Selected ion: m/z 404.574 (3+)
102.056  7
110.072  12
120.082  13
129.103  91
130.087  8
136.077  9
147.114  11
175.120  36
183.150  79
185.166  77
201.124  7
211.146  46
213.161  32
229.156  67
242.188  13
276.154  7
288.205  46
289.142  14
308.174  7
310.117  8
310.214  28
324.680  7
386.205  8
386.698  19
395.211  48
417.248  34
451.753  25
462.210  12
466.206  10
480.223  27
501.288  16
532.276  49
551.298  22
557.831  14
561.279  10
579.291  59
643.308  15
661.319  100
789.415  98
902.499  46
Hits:
  PLVIKEDELR, 0.99
Formula: C54H94N14O17; Monoisotopic mass: 1210.6921 Da; Intensity explained: 68%; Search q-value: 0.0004; Measured neutral mass: 1210.700 Da; Termini: one end was not made by the enzyme; Residues the ladder does not order: none
Interpreted peaks:
102.056 imm E
175.120 y1
183.150 a2
185.166 internal LV-CO
211.146 b2
213.161 internal LV
242.188 internal IK
288.205 y2
310.214 b3
386.205 y6-H2O++
386.698 y6-NH3++
395.211 y6++
417.248 y3
451.753 y7++
501.288 y8++
532.276 y4
557.831 y9++
643.308 y5-H2O
661.319 y5
789.415 y6
902.499 y7

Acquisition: Experimental condition: run type: standard; material: synthetic tryptic peptide pool. For these measurements the instrument was Orbitrap Fusion ETD and fragmentation was done by HCD. These are synthetic peptides, not a digest.